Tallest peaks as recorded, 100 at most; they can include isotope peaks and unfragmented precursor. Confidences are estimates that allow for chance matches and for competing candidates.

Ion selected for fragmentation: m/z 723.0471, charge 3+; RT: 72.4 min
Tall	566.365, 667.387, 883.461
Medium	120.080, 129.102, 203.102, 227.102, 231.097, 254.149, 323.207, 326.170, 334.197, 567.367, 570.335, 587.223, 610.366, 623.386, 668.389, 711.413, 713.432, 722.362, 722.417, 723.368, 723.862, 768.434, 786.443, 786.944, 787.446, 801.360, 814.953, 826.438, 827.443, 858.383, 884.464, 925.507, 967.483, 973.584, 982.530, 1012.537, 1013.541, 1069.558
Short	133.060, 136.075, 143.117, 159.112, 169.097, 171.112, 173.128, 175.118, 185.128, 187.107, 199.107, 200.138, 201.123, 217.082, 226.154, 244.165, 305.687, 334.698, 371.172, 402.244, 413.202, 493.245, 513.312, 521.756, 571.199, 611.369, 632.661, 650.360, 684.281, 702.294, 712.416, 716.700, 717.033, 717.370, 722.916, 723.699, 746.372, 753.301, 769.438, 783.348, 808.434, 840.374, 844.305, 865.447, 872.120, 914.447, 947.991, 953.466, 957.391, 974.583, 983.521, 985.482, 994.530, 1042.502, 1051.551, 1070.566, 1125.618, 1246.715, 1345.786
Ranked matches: none found

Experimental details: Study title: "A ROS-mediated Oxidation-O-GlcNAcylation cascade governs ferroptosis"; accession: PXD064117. Organism: Homo sapiens. Sample conditions: material: immunoprecipitated FOXK2 protein; extract: FOXK2 immunoprecipitation, S-Trap digest. The digesting enzyme was trypsin. Mass spectrometer: Orbitrap Fusion Lumos. Fragmentation method: HCD.